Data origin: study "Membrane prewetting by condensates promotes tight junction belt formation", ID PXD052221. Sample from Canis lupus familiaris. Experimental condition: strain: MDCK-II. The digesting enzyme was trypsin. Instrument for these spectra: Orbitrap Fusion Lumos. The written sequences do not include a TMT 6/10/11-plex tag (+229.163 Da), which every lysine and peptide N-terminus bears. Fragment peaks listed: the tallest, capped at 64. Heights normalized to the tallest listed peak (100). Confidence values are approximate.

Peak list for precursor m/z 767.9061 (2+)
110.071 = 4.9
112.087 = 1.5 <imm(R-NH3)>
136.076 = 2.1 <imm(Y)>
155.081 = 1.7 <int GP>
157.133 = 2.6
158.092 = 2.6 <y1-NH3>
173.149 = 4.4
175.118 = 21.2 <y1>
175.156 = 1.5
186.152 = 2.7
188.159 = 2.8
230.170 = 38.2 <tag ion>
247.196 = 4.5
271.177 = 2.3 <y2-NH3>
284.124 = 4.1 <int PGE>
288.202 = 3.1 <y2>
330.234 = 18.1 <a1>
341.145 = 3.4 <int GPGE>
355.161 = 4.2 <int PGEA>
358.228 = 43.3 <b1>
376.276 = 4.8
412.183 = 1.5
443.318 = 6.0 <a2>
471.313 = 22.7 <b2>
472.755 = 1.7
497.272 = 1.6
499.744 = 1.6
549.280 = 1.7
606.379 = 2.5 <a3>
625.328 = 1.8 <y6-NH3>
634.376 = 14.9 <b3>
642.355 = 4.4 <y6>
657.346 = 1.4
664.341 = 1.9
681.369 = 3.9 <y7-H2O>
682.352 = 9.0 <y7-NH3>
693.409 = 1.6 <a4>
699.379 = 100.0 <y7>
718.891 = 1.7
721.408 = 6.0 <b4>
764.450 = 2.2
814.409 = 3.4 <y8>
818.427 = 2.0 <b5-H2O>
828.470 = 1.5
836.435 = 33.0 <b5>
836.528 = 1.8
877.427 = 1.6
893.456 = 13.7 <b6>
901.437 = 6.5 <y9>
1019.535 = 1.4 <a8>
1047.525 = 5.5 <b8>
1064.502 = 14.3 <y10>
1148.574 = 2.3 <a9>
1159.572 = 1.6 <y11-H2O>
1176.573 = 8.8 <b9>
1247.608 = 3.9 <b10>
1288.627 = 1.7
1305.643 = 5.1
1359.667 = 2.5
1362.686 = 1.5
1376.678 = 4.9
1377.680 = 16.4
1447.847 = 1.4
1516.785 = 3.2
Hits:
  QIYSDGPGEALR (near certain, 99%)
Molecular formula: C64[13C]4H108N17[15N]O22; Calculated mass: 1533.7990 Da; Error: -0.9 ppm; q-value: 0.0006; Observed mass: 1533.798 Da; Residues the ladder does not order: P7-G8